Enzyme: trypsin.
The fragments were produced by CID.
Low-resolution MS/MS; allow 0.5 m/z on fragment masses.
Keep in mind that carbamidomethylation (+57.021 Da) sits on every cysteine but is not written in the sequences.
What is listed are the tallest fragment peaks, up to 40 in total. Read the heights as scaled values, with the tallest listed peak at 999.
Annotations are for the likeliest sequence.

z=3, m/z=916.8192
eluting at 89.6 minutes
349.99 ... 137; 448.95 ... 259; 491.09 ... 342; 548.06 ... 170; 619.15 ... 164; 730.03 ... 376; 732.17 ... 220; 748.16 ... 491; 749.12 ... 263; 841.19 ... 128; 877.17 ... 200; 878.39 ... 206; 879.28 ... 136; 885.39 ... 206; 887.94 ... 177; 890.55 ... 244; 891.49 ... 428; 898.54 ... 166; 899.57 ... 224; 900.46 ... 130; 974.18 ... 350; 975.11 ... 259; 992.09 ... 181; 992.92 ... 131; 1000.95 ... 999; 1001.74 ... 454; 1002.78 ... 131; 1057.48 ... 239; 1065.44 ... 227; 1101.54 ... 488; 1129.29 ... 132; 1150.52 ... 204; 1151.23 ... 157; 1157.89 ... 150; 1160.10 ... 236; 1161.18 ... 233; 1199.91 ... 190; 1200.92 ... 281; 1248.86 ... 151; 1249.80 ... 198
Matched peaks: y5 at 491.09; y6 +Q at 619.15; y7 +L at 732.17; y9 +NQ at 974.18; y19++ at 1000.95; y20++ +L at 1057.48; y21++ +S at 1101.54; y22++ +V at 1150.52; y23++ +V at 1199.91; b2 +YW at 349.99; b3 +V at 448.95; b4 +V at 548.06; b6 +SL at 748.16; b16++ at 887.94; b19++ +NQL at 1065.44; b20++ +Q at 1129.29; b21++ +G at 1157.89; b6 iso1 at 749.12; y9 iso1 at 975.11
Proposed peptide: YWVVSLPVQTSGSALWNQLQGSISK - good
PTMs: none | Error: +2.7 ppm | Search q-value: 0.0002 | Precursor neutral mass: 2747.436 Da